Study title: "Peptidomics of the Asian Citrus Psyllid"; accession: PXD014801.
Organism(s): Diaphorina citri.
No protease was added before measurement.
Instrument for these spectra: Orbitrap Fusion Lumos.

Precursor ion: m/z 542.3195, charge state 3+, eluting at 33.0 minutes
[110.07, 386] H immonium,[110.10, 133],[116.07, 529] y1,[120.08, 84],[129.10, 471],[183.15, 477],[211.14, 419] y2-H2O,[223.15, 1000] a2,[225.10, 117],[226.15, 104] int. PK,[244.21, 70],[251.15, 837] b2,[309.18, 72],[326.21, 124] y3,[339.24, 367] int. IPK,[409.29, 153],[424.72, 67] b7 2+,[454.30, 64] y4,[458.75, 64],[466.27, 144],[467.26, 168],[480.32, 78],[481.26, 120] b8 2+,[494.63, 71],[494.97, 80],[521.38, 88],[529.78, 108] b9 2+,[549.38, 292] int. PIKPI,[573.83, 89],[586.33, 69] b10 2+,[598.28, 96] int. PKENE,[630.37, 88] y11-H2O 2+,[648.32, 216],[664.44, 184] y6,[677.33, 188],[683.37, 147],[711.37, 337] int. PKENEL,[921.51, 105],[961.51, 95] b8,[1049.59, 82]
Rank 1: HIPKENELPIKPIP [99%]
Chemical formula: C76H125N19O20; Mass error: +1.1 ppm; Matched intensity: 63%; Neutral mass: 1623.937 Da